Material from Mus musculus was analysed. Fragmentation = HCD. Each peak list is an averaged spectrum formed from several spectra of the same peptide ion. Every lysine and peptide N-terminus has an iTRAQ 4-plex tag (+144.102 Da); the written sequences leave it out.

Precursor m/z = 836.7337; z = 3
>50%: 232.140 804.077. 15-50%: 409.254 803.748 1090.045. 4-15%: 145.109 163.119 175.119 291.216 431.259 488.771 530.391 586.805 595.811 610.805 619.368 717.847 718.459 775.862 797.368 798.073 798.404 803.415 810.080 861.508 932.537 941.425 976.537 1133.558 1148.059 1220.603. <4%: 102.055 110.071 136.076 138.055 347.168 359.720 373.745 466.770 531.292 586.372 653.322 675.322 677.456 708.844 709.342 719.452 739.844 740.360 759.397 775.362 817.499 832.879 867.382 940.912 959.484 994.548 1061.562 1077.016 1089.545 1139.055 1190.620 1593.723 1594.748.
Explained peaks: y_1+ 175.119 | y_2+ 232.140 | y_3+ 347.168 | y_4+ 619.368 | y_5++ 359.720 | y_6+ 817.499 | y_6++ 409.254 | y_7+ 932.537 | y_7++ 466.770 | y_8+ 1061.562 | y_8++ 531.292 | y_9+ 1190.620 | y_9++ 595.811 | y_10++ 653.322 | y_11++ 717.847 | y_12++ 775.362 | y_13++ 832.879 | b_2+ 530.391 | b_3+ 677.456 | b_5+ 959.484 | y_9-H2O++ 586.805 | y_11-H2O++ 708.844 | y_11-NH3++ 709.342 | y_14-H3PO4++ 867.382 | y_15-H3PO4++ 940.912 | y_16-H3PO4++ 1077.016 | b_4-H3PO4++ 373.745 | b_5-H3PO4+ 861.508 | b_5-H3PO4++ 431.259 | b_6-H3PO4+ 976.537 | b_6-H3PO4++ 488.771 | b_8-H3PO4+ 1220.603 | b_8-H3PO4++ 610.805 | b_9-H3PO4++ 675.322 | b_10-H3PO4++ 739.844 | b_11-H3PO4+ 1593.723 | b_11-H3PO4++ 797.368 | b_15-H3PO4++ 1090.045 | precursor-H3PO4+++ 804.077 | int DVVK 586.372 | E immonium 102.055 | whole tag 145.109 | y_12++ 13C 775.862 | y_15-H3PO4++ 13C 941.425 | b_11-H3PO4+ 13C 1594.748
Best candidate: LKFS[+79.9663]DDEDEEDVVKDGR
Confidence: 0.99
Alternative assignments: -
PTMs: phosphorylation on S4; Matched intensity: 75%; Bonds covered: 15 of 16; Organism: Mus musculus